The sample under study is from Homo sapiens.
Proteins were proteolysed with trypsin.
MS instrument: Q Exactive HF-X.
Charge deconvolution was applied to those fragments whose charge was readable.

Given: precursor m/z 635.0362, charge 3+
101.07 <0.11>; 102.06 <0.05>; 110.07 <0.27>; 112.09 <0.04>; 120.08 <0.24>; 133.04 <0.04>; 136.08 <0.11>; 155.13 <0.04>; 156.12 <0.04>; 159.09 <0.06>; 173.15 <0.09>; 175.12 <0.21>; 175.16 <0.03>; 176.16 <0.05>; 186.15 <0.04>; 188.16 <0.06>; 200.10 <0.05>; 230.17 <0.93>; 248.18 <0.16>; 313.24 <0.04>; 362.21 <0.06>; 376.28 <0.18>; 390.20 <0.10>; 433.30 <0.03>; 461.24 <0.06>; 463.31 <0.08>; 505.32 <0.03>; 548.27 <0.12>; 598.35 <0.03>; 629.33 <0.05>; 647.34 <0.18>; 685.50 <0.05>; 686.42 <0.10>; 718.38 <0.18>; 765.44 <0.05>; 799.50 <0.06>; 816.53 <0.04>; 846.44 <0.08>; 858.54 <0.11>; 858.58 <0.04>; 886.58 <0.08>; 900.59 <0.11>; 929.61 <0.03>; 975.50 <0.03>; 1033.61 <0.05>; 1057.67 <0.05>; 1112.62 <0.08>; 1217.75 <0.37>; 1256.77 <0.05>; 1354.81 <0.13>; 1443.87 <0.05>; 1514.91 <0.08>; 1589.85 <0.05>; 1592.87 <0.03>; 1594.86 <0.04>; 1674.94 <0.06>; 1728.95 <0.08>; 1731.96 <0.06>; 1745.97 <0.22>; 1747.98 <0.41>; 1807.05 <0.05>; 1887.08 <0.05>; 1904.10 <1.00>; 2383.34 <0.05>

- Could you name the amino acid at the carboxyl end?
  R, arginine.

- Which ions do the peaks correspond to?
  - y1 +R, 175.12
- y5, 816.53
- y6 +L, 929.61
- y7 +Q, 1057.67
- y9 +AQ, 1256.77
- b1 +[TMT6plex]-C[Carbamidomethyl], 390.20
- b2 +A, 461.24
- b3 +S, 548.27
- b4 +V, 647.34
- b5 +A, 718.38
- b6 +Q, 846.44
- y4-17, 686.42
- y5-17, 799.50
- b4-18, 629.33
- a1, 362.21
- imm. Q, 101.07
- imm. R-17, 112.09
- imm. C(cam), 133.04
- intact tag, 230.17

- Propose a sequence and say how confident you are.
  [TMT6plex]-C[Carbamidomethyl]ASVAQQLLNGK[TMT6plex]R
ID confidence: 99%